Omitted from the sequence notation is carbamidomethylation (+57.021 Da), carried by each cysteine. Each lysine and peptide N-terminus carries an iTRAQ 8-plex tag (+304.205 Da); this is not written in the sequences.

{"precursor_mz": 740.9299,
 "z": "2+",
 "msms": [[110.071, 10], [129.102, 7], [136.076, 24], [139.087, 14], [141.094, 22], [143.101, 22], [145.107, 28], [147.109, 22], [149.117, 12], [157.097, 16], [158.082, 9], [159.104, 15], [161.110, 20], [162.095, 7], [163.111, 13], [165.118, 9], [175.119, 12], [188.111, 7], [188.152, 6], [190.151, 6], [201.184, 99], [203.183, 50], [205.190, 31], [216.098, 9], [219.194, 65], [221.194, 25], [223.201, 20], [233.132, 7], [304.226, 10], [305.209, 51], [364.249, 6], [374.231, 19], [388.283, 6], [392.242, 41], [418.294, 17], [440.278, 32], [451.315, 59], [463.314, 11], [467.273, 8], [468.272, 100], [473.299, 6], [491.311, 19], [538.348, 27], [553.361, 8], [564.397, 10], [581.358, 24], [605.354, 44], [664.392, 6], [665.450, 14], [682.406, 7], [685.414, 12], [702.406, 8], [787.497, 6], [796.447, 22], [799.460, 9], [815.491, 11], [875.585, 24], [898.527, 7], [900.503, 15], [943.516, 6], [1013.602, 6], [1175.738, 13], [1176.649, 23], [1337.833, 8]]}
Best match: YITNFSK
Match probability: 99%
Other possibilities: none found
Modified residues: only the fixed ones
Theoretical neutral mass: 1479.8547 Da
Matched intensity: 32%
Cleavages seen: 6 of 6
Source protein: Small ribosomal subunit protein bS6c (rps6, A0T0L0)
Protein positions: 74-80
Species: Phaeodactylum tricornutum
Annotation: {"136.076": "imm Y", "305.209": "intact tag", "440.278": "a1", "451.315": "y1", "468.272": "b1", "538.348": "y2", "553.361": "a2", "581.358": "b2", "664.392": "b3-H2O", "682.406": "b3", "685.414": "y3", "796.447": "b4", "799.460": "y4", "900.503": "y5", "943.516": "b5", "1013.602": "y6"}

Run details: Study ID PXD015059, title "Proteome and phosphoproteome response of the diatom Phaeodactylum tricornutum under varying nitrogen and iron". The sample material stems from Phaeodactylum tricornutum. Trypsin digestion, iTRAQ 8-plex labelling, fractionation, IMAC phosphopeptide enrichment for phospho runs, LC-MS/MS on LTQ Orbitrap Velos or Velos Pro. Recorded for this sample: material: cells. Proteolysis was carried out with trypsin. The mass spectrometer used for acquisition was LTQ Orbitrap Velos.